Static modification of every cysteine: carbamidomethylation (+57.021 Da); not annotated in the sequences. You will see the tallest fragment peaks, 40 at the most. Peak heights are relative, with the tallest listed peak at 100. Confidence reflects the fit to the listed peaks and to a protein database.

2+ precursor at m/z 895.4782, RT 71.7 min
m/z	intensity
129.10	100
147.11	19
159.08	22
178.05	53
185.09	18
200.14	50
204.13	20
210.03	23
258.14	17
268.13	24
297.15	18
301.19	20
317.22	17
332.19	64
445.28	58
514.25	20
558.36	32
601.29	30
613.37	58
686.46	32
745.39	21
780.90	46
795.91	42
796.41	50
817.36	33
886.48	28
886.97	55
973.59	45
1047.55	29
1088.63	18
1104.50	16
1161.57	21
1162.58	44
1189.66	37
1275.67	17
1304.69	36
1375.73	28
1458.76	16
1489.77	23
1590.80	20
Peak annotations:
mz,ion
147.11,y1+ +K
332.19,y3+ +GQ
445.28,y4+ +L
558.36,y5+ +I
686.46,y6+ +K
973.59,y9+ +GMV
1189.66,y11+ +TD
1304.69,y12+ +D
1375.73,y13+ +A
1489.77,y14+ +N
745.39,y14++
1590.80,y15+ +T
795.91,y15++
200.14,b2+ +AK
301.19,b3+ +T
601.29,b6+ +NAD
817.36,b8+ +TD
1104.50,b11+ +GMV
1458.76,b14+ +KIL
129.10,y1-H2O+
258.14,y2-NH3+
886.48,prec-H2O++
886.97,prec-NH3++
796.41,y15++ isotope
ID: AKTNADTDGMVKILGQK
Probability correct: 99%
Elemental formula: C75H132N22O26S; Calculated mass: 1788.9404 Da; Explained intensity: 66%; Bonds covered: 11 of 16; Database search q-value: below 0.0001

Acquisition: The study's record names Homo sapiens and Mus musculus. enzyme=trypsin. Acquisition instrument: Q Exactive.